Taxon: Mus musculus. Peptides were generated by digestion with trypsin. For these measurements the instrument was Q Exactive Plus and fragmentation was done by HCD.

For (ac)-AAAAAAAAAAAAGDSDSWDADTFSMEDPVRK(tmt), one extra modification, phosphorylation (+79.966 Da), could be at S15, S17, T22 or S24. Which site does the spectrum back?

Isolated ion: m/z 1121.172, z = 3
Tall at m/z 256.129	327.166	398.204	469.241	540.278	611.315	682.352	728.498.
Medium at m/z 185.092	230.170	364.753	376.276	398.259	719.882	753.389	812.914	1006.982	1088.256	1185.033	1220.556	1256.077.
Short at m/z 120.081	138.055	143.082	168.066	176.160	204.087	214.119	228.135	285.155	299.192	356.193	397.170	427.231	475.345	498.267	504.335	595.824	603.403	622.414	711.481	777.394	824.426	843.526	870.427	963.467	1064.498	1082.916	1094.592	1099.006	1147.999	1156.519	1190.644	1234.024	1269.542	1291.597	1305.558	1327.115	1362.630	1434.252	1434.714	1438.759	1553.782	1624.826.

The modification is assigned to S15: (ac)-AAAAAAAAAAAAGDS(ph)DSWDADTFSMEDPVRK(tmt). The assignment to S15 agrees with y15++ at 1006.982 and y16++ at 1064.498, while the assignment to S17 does not. S15, not T22, is consistent with y10++ at 719.882, y12++ at 812.914 and y15++ at 1006.982. y10++ at 719.882, y12++ at 812.914 and y15++ at 1006.982 can be matched with the modification on S15, but not with it on S24.

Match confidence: 98%
Peak annotations:
Imm-F 120.081
int(AA) 143.082
b2 185.092
int(AAA) 214.119
a3 228.135
intact tag 230.170
b3 256.129
int(AAAA) 285.155
b4 327.166
y4++ 364.753
y1 376.276
b5 398.204
b6 469.241
b7 540.278
y8++ 595.824
b8 611.315
b9 682.352
y10++ 719.882
y4 728.498
b10 753.389
y11++ 777.394
y12++ 812.914
b11 824.426
y5 843.526
y13++ 870.427
y14++ 963.467
y15++ 1006.982
y16++ 1064.498
y17-H3PO4++ 1099.006
y17++ 1147.999
y18-H3PO4++ 1156.519
y19-H3PO4++ 1185.033
y8 1190.644
y20-H3PO4++ 1220.556
y19++ 1234.024
y21-H3PO4++ 1256.077
y20++ 1269.542
y22-H3PO4++ 1291.597
y23-H3PO4++ 1327.115
y24-H3PO4++ 1362.630
y10 1438.759
y11 1553.782
y12 1624.826